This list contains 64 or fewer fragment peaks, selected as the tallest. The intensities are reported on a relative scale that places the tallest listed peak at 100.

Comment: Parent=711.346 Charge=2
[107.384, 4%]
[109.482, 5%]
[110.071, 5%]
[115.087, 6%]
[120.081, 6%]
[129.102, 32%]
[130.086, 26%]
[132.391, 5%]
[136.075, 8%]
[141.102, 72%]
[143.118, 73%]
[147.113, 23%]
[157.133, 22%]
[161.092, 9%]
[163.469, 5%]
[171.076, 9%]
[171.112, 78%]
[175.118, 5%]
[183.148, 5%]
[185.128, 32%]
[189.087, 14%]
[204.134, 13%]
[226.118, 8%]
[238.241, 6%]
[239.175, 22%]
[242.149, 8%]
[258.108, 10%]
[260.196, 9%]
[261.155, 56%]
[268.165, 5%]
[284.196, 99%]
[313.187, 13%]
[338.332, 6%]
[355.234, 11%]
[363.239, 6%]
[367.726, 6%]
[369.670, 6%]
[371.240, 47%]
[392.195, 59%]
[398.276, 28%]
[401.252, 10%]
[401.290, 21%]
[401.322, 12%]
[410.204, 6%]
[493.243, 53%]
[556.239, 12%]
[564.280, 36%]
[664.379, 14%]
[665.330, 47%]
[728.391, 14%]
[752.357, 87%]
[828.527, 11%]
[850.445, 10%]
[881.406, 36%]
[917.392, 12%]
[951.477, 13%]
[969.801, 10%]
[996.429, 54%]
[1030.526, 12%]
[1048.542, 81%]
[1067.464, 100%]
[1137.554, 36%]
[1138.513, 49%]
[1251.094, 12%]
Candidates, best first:
1. GILAADESTATM[Carbamidomethyl]GK (0.70)
Neutral mass: 1420.677 Da
Ions assigned:
m/z 129.102: y1-18
m/z 130.086: y1-17
m/z 143.118: a2
m/z 147.113: y1
m/z 157.133: internal LA-28
m/z 161.092: internal ST-28
m/z 171.076: internal ST-18
m/z 171.112: b2
m/z 185.128: internal LA
m/z 189.087: internal ST
m/z 204.134: y2
m/z 258.108: internal AAD
m/z 284.196: b3
m/z 355.234: b4
m/z 392.195: y3
m/z 493.243: y4
m/z 564.280: y5
m/z 665.330: y6
m/z 752.357: y7
m/z 881.406: y8
m/z 996.429: y9
m/z 1067.464: y10
m/z 1138.513: y11

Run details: Sample from Schistosoma mansoni. Sample details: material: esophageal fragment of adult worm; time: adult, 45 days after mouse infection. Digest: trypsin. MS/MS acquired on Q Exactive HF.